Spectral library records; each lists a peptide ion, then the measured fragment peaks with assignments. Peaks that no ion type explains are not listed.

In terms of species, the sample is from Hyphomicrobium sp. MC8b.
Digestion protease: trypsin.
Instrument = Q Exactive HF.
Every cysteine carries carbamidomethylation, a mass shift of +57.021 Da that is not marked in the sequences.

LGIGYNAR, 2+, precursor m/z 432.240
#1 86.097/100 immonium L/I
#2 112.087/2 immonium R-NH3
#3 136.075/4 immonium Y
#4 143.118/7 a2
#5 158.092/2 y1-NH3
#6 171.113/7 b2
#7 175.119/9 y1
#8 335.133/3 internal-GYN
#9 343.172/2 y3-NH3
#10 360.202/1 y3
#11 523.261/4 y4
#12 563.256/2 y5-NH3
#13 580.283/30 y5
#14 693.364/3 y6
#15 750.392/10 y7
How sure: 0.99

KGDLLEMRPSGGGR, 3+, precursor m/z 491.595
#1 104.053/6 immonium M
#2 112.087/20 immonium R-NH3
#3 158.092/14 y1-NH3
#4 168.112/5 b2-H2O
#5 169.097/5 b2-NH3
#6 175.118/29 y1
#7 186.124/5 b2
#8 199.180/19 internal-LL-CO
#9 202.083/7 internal-SGG
#10 227.175/6 internal-LL
#11 243.132/4 internal-LE
#12 284.124/12 b3-NH3
#13 286.140/27 internal-GDL
#14 301.151/8 b3
#15 343.688/5 y7++
#16 346.182/4 y4
#17 409.210/53 y8++
#18 433.215/7 y5
#19 473.729/7 y9++
#20 513.243/6 y6-NH3
#21 530.270/100 y6
#22 586.816/63 y11++
#23 644.332/8 y12++
#24 669.340/16 y7-NH3
#25 672.838/63 y13++
#26 800.383/20 y8-NH3
#27 929.430/31 y9-NH3
#28 1042.508/17 y10-NH3
How sure: 0.99

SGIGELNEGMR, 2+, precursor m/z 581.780
#1 86.097/100 immonium L/I
#2 104.053/1 immonium M
#3 117.066/2 a2
#4 143.118/8 internal-GI-CO
#5 145.061/4 b2
#6 158.093/5 y1-NH3
#7 159.077/1 internal-GE-CO
#8 171.113/5 internal-GI
#9 175.119/14 y1
#10 187.072/5 internal-GE
#11 228.134/2 internal-LN
#12 240.135/2 b3-H2O
#13 244.092/1 internal-NE
#14 300.154/5 internal-IGE
#15 301.116/1 internal-NEG
#16 346.155/4 y3-NH3
#17 363.180/17 y3
#18 492.224/5 y4
#19 589.237/3 y5-NH3
#20 606.267/15 y5
#21 719.350/25 y6
#22 848.391/9 y7
#23 887.401/2 y8-H2O
#24 888.388/4 y8-NH3
#25 905.414/60 y8
#26 1018.489/1 y9
How sure: 0.99

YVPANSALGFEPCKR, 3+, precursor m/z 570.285
#1 120.081/36 immonium F
#2 136.076/100 immonium Y
#3 141.102/19 internal-PA-CO
#4 158.092/4 y1-NH3
#5 169.097/19 internal-PA
#6 169.134/3 internal-VP-CO
#7 175.119/31 y1
#8 197.129/7 internal-VP
#9 202.083/9 internal-NS
#10 235.144/59 a2
#11 255.110/3 internal-ANS-H2O
#12 263.139/3 b2
#13 273.120/9 internal-ANS
#14 280.652/8 y4++
#15 283.140/15 internal-PAN
#16 336.169/4 y5-H2O++
#17 370.171/8 internal-PANS
#18 386.187/3 internal-PCK
#19 441.205/6 internal-PANSA
#20 463.248/3 y3
#21 543.269/8 y4-NH3
#22 560.296/58 y4
#23 689.335/11 y5
#24 836.409/13 y6
#25 893.429/55 y7
#26 1006.509/23 y8
#27 1077.546/11 y9
#28 1164.580/9 y10
#29 1278.613/3 y11
#30 1349.648/4 y12
How sure: 0.99

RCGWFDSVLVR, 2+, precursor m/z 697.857
#1 112.087/17 immonium R-NH3
#2 120.081/44 immonium F
#3 157.108/16 y1-H2O
#4 158.092/15 y1-NH3
#5 159.091/28 immonium W
#6 175.119/100 y1
#7 257.160/11 y2-NH3
#8 573.372/46 y5
#9 689.340/32 prec-NH3++
#10 805.308/13 b6-NH3
#11 822.332/39 b6
#12 909.372/13 b7
#13 980.440/10 a8
#14 1008.430/16 b8
#15 1121.508/14 b9
#16 1238.609/15 y10
How sure: 0.99

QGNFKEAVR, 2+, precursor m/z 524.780
#1 84.045/16 immonium E-H2O
#2 84.082/83 immonium K-NH3
#3 101.071/32 a1
#4 120.081/59 immonium F
#5 158.093/11 a2
#6 168.077/37 b2-H2O
#7 169.061/14 b2-NH3
#8 175.119/100 y1
#9 186.088/12 b2
#10 283.104/44 b3-NH3
#11 345.224/51 y3
#12 474.267/97 y4
#13 515.777/47 prec-H2O++
#14 516.270/53 prec-NH3++
#15 602.363/58 y5
#16 747.383/15 a7
#17 749.426/17 y6
#18 775.382/13 b7
#19 863.484/18 y7
#20 920.477/12 y8
How sure: 0.99